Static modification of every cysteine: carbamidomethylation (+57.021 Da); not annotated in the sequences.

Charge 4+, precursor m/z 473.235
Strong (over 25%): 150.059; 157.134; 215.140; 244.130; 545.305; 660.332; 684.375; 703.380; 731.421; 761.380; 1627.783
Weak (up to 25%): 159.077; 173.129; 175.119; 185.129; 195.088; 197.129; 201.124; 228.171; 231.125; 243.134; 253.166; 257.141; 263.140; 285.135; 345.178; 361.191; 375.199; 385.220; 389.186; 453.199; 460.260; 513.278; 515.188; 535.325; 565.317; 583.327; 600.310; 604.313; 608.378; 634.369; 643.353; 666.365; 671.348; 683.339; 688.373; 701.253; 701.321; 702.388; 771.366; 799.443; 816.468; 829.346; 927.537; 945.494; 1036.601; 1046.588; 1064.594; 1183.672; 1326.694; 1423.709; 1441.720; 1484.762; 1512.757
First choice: IRDQSAKKHFDDADLM (99%)
Chemical formula: C80H128N24O27S
Theoretical neutral mass: 1888.9101 Da
Protein: Ribosomal RNA processing protein 1 homolog (rrp-1, Q18674)
Taxon: Caenorhabditis elegans
Precursor neutral mass: 1888.911 Da
Annotation:
y1: 150.059
y2: 263.140
b3: 385.220
b4: 513.278
b4^2: 257.141
b5: 600.310
b6: 671.348
b7: 799.443
b8: 927.537
b9: 1064.594
b11: 1326.694
b12: 1441.720
b13: 1512.757
b14: 1627.783
b2-NH3: 253.166
b9-H2O: 1046.588
b12-H2O: 1423.709
a6: 643.353
a9: 1036.601
a13: 1484.762
int. HFDD: 515.188

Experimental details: The origin of the sample is Caenorhabditis elegans. Conditions of this sample: strain: syp-4::ha(ie29); gfp::cosa-1(meIs8); genotype: HA-tagged SYP-4, GFP-tagged COSA-1; material: meiotic nuclei from germline; time: young adult (48 hours after L1); medium: peptone-enriched nematode growth medium with E. coli OP50; treatment: bait: anti-HA antibody (SYP-4::HA); extract: anti-HA immunoprecipitation, in-gel digestion. Proteolytic enzyme: chymotrypsin.